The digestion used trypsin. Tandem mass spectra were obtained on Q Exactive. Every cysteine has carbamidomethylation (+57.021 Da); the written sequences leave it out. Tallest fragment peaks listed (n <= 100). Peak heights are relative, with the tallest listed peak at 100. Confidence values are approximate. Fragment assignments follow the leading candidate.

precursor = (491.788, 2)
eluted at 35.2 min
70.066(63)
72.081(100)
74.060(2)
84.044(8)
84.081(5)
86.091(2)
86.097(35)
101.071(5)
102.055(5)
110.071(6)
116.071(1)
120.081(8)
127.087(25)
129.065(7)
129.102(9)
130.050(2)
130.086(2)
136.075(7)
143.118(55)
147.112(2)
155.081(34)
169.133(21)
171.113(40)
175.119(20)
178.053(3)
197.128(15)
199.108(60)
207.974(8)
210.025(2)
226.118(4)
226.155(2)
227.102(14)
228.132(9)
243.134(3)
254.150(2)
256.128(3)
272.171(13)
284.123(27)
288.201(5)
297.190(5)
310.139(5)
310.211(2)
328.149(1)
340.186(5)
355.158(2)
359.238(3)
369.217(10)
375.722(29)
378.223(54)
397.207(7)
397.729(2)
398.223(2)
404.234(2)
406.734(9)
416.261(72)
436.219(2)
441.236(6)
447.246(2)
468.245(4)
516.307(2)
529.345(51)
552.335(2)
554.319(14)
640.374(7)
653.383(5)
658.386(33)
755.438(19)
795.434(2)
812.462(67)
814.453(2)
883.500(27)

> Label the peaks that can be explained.
70.07: imm(P), 72.08: imm(V), 84.04: imm(E-H2O), 86.10: imm(L/I), 101.07: internal-AG-CO, 102.06: imm(E), 127.09: internal-GP-CO, 129.07: internal-AG, 143.12: a2, 155.08: internal-GP, 171.11: b2, 175.12: y1, 199.11: internal-PE-CO, 226.12: internal-AGP, 227.10: internal-PE, 228.13: b3, 243.13: internal-EL, 284.12: internal-GPE, 288.20: y2, 340.19: internal-PEL, 355.16: internal-AGPE, 359.24: y3, 369.22: y7-H2O++, 378.22: y7++, 397.21: internal-GPEL, 397.73: y8-H2O++, 398.22: y8-NH3++, 406.73: y8++, 416.26: y4, 436.22: b5-H2O, 468.25: internal-PELGA, 529.35: y5, 640.37: y6-H2O, 658.39: y6, 755.44: y7, 795.43: y8-NH3, 812.46: y8, 883.50: y9

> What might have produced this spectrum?
VAGPELGAIR - 99%